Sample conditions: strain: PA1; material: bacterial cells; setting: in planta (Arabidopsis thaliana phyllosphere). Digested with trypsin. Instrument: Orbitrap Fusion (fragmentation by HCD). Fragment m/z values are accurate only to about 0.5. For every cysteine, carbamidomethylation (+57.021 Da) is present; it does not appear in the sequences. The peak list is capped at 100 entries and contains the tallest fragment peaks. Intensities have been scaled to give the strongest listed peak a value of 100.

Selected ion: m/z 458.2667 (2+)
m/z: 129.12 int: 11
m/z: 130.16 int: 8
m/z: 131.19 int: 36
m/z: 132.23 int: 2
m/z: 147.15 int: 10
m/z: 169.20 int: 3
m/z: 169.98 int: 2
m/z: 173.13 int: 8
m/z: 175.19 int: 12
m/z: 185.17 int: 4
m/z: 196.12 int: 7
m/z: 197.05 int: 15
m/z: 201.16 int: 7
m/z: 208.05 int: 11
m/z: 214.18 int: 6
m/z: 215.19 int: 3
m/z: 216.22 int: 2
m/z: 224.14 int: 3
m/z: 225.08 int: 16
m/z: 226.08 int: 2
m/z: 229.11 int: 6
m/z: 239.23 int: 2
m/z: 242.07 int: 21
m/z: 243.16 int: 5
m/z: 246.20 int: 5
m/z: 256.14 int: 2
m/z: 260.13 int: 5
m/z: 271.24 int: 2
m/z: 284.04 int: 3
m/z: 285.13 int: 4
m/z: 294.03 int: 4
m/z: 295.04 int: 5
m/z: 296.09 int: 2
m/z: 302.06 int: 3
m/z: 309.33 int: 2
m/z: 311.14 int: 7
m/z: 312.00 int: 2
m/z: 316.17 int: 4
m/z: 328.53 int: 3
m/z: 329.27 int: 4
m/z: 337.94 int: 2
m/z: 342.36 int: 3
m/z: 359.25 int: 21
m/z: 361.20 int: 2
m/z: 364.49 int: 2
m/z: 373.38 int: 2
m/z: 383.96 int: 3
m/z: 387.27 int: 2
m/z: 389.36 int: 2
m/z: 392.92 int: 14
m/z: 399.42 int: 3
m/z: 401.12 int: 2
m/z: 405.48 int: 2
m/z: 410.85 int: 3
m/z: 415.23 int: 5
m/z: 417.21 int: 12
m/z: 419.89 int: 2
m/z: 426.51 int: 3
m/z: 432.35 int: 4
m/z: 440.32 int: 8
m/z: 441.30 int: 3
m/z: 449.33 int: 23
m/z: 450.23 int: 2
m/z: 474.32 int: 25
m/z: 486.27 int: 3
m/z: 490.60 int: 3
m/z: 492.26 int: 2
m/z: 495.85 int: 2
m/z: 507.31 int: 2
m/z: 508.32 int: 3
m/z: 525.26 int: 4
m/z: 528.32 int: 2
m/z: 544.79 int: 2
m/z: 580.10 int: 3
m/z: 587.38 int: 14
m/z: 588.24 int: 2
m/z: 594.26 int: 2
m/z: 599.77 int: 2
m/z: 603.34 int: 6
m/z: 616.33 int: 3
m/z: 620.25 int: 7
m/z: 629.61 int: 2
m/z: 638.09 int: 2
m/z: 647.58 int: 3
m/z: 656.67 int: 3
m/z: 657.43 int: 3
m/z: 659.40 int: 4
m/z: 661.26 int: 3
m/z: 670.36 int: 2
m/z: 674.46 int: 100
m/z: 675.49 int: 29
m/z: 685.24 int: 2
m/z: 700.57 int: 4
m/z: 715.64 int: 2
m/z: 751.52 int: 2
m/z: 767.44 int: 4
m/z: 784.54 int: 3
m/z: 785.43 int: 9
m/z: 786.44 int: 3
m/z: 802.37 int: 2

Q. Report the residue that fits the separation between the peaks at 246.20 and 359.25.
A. The distance between the peaks is 113.05, which fits the residue mass of leucine or isoleucine (L/I), 113.08.

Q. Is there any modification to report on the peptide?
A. No, none.

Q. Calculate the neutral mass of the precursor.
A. Result 914.519 Da; calc: (m/z − 1.00728) × 2.

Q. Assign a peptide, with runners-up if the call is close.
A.
* LQSLDIAR (confidence 0.99)

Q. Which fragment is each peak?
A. y1 175.19; a2 214.18; b2-H2O 224.14; b2-NH3 225.08; b2 242.07; y2 246.20; b3-H2O 311.14; b3 329.27; y3 359.25; y7-H2O++ 392.92; prec-H2O++ 449.33; y4 474.32; y5 587.38; y5 isotope 588.24; b6 670.36; y6 674.46; y6 isotope 675.49; y7-NH3 785.43; y7-NH3 isotope 786.44

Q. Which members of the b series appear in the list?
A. b2, b3 and b6.

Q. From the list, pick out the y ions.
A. y1, y2, y3, y4, y5 and y6.

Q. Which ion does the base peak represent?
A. Assignment for m/z 674.46: y6, i.e. the last 6 residues (SLDIAR), charge 1+.